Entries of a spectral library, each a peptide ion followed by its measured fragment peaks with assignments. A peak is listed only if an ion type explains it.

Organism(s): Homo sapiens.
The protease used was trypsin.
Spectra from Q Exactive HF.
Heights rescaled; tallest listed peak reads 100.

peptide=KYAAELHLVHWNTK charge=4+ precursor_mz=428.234
102.056(4%) <imm. E>
110.072(57%) <imm. H>
129.103(42%) <y1-H2O>
130.087(5%) <y1-NH3>
136.076(100%) <imm. Y>
147.113(4%) <y1>
159.092(19%) <imm. W>
248.161(7%) <y2>
407.216(4%) <b7 2+>
451.231(25%) <int AELH>
517.781(6%) <y8 2+>
548.281(15%) <y4>
574.318(4%) <y9 2+>
629.836(4%) <y10-H2O 2+>
685.340(7%) <y5>
784.412(5%) <y6>
897.482(9%) <y7>
Assignment confidence: confident